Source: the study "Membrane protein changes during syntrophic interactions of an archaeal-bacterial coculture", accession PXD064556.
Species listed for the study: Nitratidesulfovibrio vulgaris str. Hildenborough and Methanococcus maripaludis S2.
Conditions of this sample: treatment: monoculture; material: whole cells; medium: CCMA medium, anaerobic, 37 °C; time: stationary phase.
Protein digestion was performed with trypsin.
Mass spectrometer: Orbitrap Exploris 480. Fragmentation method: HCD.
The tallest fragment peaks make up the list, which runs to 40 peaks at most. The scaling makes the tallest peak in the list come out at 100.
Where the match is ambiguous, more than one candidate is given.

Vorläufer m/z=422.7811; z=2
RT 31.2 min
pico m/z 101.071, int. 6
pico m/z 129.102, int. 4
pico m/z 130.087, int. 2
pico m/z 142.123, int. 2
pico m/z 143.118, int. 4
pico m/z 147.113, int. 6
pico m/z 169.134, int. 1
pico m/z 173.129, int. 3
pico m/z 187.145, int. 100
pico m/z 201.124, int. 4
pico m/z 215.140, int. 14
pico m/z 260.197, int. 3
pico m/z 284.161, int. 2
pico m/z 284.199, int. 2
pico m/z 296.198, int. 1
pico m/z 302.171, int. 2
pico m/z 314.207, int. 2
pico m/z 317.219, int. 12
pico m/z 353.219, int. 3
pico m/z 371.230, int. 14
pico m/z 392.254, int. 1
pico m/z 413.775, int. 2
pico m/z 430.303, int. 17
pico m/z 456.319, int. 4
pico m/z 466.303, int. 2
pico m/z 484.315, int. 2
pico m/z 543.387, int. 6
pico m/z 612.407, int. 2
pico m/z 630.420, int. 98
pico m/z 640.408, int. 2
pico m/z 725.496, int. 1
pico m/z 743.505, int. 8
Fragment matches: y1 147.113; y2 260.197; y3 317.219; y4 430.303; y5 543.387; y6 630.420; y7 743.505; b2 215.140; b3 302.171; y1-18 129.102; y1-17 130.087; y6-18 612.407; y7-18 725.496; b3-18 284.161; a2 187.145; precursor-18^2 413.775; int LS-28 173.129; int LS 201.124; int ILG 284.199; int LSI-18 296.198; int LSI 314.207; int SILG 371.230
Match: TLSILGIK
Match probability: 50%
Close rivals: TLSILGLK [50%]
These differ only by I and L, which have the same mass.